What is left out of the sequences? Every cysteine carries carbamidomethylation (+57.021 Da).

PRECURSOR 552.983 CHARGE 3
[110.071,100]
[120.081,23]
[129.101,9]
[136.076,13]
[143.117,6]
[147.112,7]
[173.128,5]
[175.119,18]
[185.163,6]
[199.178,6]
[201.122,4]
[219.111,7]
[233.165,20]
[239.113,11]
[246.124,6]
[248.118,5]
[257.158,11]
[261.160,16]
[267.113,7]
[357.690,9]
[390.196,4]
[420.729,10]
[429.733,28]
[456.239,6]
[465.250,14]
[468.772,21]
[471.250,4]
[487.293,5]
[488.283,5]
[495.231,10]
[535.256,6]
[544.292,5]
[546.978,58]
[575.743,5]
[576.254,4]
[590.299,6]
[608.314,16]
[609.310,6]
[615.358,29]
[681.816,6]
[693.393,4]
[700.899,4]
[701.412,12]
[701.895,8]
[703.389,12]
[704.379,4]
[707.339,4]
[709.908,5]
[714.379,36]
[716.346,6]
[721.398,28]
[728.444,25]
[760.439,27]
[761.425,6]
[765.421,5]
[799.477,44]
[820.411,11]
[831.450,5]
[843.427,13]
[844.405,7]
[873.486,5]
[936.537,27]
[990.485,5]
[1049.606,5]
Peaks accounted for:
- 175.119: y1 +R
- 487.293: y4 +QLA
- 615.358: y5 +Q
- 728.444: y6 +I
- 799.477: y7 +A
- 936.537: y8 +H
- 468.772: y8^2
- 709.908: y12^2
- 760.439: y13^2 +T
- 239.113: b2 +HT
- 495.231: b4 +QQ
- 248.118: b4^2
- 608.314: b5 +I
- 721.398: b6 +I
- 429.733: b7^2 +H
- 465.250: b8^2 +A
- 590.299: b5-H2O
- 703.389: b6-H2O
- 704.379: b6-NH3
- 420.729: b7-H2O^2
- 456.239: b8-H2O^2
- 546.978: parent-H2O^3
- 110.071: H immonium
Call: HTQQIIHAIQQLAR, probability 0.99
Calculated mass: 1655.9220 Da | Bond coverage: 10 of 13 | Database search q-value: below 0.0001 | Neutral mass: 1655.927 Da | Order taken from the database: Q11-A13

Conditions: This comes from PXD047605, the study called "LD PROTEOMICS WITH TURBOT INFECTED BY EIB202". Organism(s): Scophthalmus maximus. Sample details: material: liver lipid droplets; time: 48 hours post-injection; treatment: PBS injection (control). The protease here was trypsin. The peptide ions were fragmented by HCD; the mass spectrometer was Q Exactive HF.